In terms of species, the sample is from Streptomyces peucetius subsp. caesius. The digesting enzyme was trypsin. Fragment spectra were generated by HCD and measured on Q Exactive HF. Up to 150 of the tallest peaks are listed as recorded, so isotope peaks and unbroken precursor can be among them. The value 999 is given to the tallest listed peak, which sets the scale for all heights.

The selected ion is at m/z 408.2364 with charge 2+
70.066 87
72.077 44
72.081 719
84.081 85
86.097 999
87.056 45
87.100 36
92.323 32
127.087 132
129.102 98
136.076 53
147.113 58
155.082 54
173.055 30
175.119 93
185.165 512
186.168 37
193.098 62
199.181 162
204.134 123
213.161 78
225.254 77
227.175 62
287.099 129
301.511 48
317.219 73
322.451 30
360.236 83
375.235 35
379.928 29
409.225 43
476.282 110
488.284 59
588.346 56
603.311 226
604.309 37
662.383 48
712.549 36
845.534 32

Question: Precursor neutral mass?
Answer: By the relation M = (m/z − 1.00728) × 2, M is 814.458 Da.

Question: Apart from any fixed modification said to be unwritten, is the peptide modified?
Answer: Negative.

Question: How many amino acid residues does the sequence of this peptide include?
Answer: Its length is 8 residues.

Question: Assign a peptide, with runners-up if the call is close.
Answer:
* VLDGNLGK	almost certain, 99%

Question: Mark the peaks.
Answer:
imm V: 72.081
imm K-NH3: 84.081
imm L/I: 86.097
imm N: 87.056
imm L/I M+1: 87.100
y1-H2O: 129.102
y1: 147.113
int DG: 173.055
a2: 185.165
a2 M+1: 186.168
y2: 204.134
b2: 213.161
int DGN: 287.099
y3: 317.219
y5: 488.284
y6: 603.311
y6 M+1: 604.309

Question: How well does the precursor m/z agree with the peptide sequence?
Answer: By calculation the m/z is 408.2347, which means an error of +4.1 ppm.

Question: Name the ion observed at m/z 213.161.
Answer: Ion: b2. m/z: 213.161. Corresponds to the first 2 residues (VL), charge 1+.